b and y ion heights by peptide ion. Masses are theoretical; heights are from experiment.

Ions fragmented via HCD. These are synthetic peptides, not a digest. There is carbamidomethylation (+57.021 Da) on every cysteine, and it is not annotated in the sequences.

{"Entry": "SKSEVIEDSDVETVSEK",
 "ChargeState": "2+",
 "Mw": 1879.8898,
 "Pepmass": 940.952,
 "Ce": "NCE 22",
 "data": [[147.113, 15, "y1"], [216.134, 60, "b2"], [276.155, 14, "y2"], [363.187, 68, "y3"], [432.209, 31, "b4"], [462.256, 11, "y4"], [531.277, 88, "b5"], [563.304, 29, "y5"], [644.361, 73, "b6"], [692.346, 30, "y6"], [773.404, 39, "b7"], [791.415, 25, "y7"], [833.389, 9, "y15^2+"], [888.431, 53, "b8"], [906.441, 20, "y8"], [975.463, 13, "b9"], [993.474, 53, "y9"], [1090.490, 34, "b10"], [1108.500, 58, "y10"], [1189.558, 18, "b11"], [1237.543, 100, "y11"], [1318.601, 13, "b12"], [1350.627, 100, "y12"], [1419.649, 11, "b13"], [1449.696, 28, "y13"], [1518.717, 32, "b14"], [1578.738, 11, "y14"], [1665.770, 51, "y15"]]}

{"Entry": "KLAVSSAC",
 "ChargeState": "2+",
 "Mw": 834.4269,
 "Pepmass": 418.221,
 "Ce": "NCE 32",
 "data": [[179.048, 100, "y1"], [242.186, 2, "b2"], [250.086, 19, "y2"], [313.223, 5, "b3"], [337.118, 2, "y3"], [412.292, 5, "b4"], [424.150, 2, "y4"], [499.324, 2, "b5"], [586.356, 6, "b6"], [657.393, 6, "b7"]]}

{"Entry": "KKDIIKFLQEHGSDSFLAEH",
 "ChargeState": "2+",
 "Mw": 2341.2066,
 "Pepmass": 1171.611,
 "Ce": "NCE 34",
 "data": [[156.077, 100, "y1"], [257.197, 14, "b2"], [285.119, 21, "y2"], [356.156, 30, "y3"], [372.224, 15, "b3"], [469.241, 18, "y4"], [485.308, 26, "b4"], [598.392, 42, "b5"], [616.309, 6, "y5"], [703.341, 16, "y6"], [726.487, 13, "b6"], [818.368, 4, "y7"], [863.960, 6, "b15^2+"], [873.556, 13, "b7"], [905.400, 5, "y8"], [937.494, 13, "b16^2+"], [962.421, 16, "y9"], [986.002, 6, "y17^2+"], [986.640, 15, "b8"], [994.036, 14, "b17^2+"], [1029.555, 19, "b18^2+"], [1043.516, 5, "y18^2+"], [1094.076, 20, "b19^2+"], [1099.480, 14, "y10"], [1114.698, 5, "b9"], [1243.741, 6, "b10"], [1380.800, 7, "b11"]]}

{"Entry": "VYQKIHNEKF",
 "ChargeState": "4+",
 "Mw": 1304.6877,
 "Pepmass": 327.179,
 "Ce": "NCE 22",
 "data": [[166.086, 5, "y1"], [337.666, 2, "y5^2+"], [391.198, 10, "b3"], [394.208, 2, "y6^2+"], [402.880, 100, "y9^3+"], [458.256, 12, "y7^2+"], [522.285, 7, "y8^2+"], [537.267, 3, "y4"]]}

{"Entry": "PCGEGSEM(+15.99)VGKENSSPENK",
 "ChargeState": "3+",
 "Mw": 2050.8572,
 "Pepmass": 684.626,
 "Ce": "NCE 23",
 "data": [[147.113, 5, "y1"], [258.091, 38, "b2"], [261.156, 24, "y2"], [444.155, 5, "b4"], [452.704, 4, "y8^2+"], [487.251, 21, "y4"], [545.262, 6, "y10^2+"], [594.796, 5, "y11^2+"], [639.260, 15, "b12^2+"], [668.314, 15, "y12^2+"], [775.358, 5, "y7"], [783.314, 16, "b15^2+"], [804.862, 19, "y15^2+"], [896.362, 38, "b17^2+"], [897.894, 100, "y17^2+"], [953.383, 15, "b18^2+"], [963.355, 8, "b9"], [977.909, 43, "y18^2+"]]}

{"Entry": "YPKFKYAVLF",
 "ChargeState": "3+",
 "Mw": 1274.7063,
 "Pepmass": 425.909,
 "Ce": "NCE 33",
 "data": [[166.086, 100, "y1"], [261.123, 7, "b2"], [279.170, 7, "y2"], [332.694, 2, "b5^2+"], [389.218, 4, "b3"], [449.745, 7, "b7^2+"], [499.279, 5, "b8^2+"], [508.302, 1, "y8^2+"], [536.287, 6, "b4"], [664.382, 5, "b5"], [827.445, 4, "b6"], [898.482, 6, "b7"], [997.551, 4, "b8"]]}

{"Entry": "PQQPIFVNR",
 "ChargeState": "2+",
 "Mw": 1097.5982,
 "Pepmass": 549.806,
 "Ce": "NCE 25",
 "data": [[175.119, 2, "y1"], [226.119, 65, "b2"], [289.162, 4, "y2"], [324.695, 1, "y5^2+"], [354.177, 62, "b3"], [373.221, 4, "y6^2+"], [388.230, 5, "y3"], [437.251, 3, "y7^2+"], [451.230, 1, "b4"], [501.280, 6, "y8^2+"], [535.299, 9, "y4"], [564.314, 2, "b5"], [648.383, 3, "y5"], [711.382, 1, "b6"], [745.436, 100, "y6"], [810.451, 1, "b7"], [873.494, 54, "y7"], [924.494, 1, "b8"], [1001.553, 4, "y8"]]}

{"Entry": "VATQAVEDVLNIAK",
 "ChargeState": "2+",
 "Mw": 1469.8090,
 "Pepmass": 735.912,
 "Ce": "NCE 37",
 "data": [[147.113, 23, "y1"], [171.113, 100, "b2"], [218.150, 56, "y2"], [272.160, 20, "b3"], [331.234, 29, "y3"], [400.219, 16, "b4"], [445.277, 65, "y4"], [451.253, 1, "y8^2+"], [471.256, 21, "b5"], [558.361, 44, "y5"], [570.325, 4, "b6"], [657.429, 28, "y6"], [699.367, 1, "b7"], [772.456, 27, "y7"], [814.394, 3, "b8"], [901.499, 49, "y8"], [913.463, 2, "b9"], [1000.567, 36, "y9"], [1071.604, 38, "y10"], [1199.663, 4, "y11"], [1300.711, 3, "y12"], [1371.748, 1, "y13"]]}

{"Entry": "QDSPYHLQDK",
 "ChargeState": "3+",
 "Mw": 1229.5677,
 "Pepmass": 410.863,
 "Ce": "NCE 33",
 "data": [[147.113, 44, "y1"], [244.093, 17, "b2"], [262.140, 57, "y2"], [320.674, 61, "y5^2+"], [331.125, 2, "b3"], [390.198, 37, "y3"], [402.206, 50, "y6^2+"], [450.732, 100, "y7^2+"], [485.225, 6, "b8^2+"], [494.248, 44, "y8^2+"], [503.282, 99, "y4"], [551.762, 3, "y9^2+"], [640.341, 98, "y5"], [803.405, 51, "y6"], [841.384, 6, "b7"], [900.457, 11, "y7"]]}

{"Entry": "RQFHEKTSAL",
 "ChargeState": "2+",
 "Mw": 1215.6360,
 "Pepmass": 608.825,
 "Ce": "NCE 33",
 "data": [[203.139, 21, "y2"], [413.720, 70, "b6^2+"], [464.243, 75, "b7^2+"], [507.759, 57, "b8^2+"], [543.278, 100, "b9^2+"], [569.294, 51, "b4"], [698.337, 85, "b5"], [826.432, 63, "b6"]]}

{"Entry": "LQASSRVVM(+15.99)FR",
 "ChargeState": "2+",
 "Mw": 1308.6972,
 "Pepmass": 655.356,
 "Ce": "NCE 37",
 "data": [[175.119, 100, "y1"], [242.150, 100, "b2"], [313.187, 20, "b3"], [322.187, 41, "y2"], [412.234, 4, "y6^2+"], [421.248, 33, "b8^2+"], [469.223, 5, "y3"], [494.766, 5, "b9^2+"], [534.785, 6, "y9^2+"], [568.291, 7, "y4"], [598.814, 3, "y10^2+"], [643.352, 23, "b6"], [667.360, 8, "y5"], [742.421, 17, "b7"], [841.489, 20, "b8"], [988.524, 61, "b9"], [1135.593, 3, "b10"]]}

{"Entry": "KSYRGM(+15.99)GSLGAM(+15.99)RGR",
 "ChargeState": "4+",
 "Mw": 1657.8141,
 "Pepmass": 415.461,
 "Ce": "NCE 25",
 "data": [[130.085, 1, "y3^3+"], [175.119, 1, "y1"], [216.134, 1, "b2"], [232.140, 1, "y2"], [332.171, 1, "y6^2+"], [370.181, 1, "b6^2+"], [427.549, 1, "y12^3+"], [432.229, 1, "y8^2+"], [460.740, 2, "y9^2+"], [481.903, 17, "y13^3+"], [495.575, 1, "b14^3+"], [498.750, 1, "b9^2+"], [510.914, 100, "y14^3+"], [527.261, 1, "b10^2+"], [562.769, 1, "y11^2+"], [562.779, 1, "b11^2+"]]}

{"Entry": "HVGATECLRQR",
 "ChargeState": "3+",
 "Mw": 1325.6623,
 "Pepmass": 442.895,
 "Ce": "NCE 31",
 "data": [[175.119, 6, "y1"], [237.135, 22, "b2"], [303.178, 3, "y2"], [366.700, 3, "y5^2+"], [517.264, 4, "y8^2+"], [545.775, 100, "y9^2+"], [595.309, 58, "y10^2+"]]}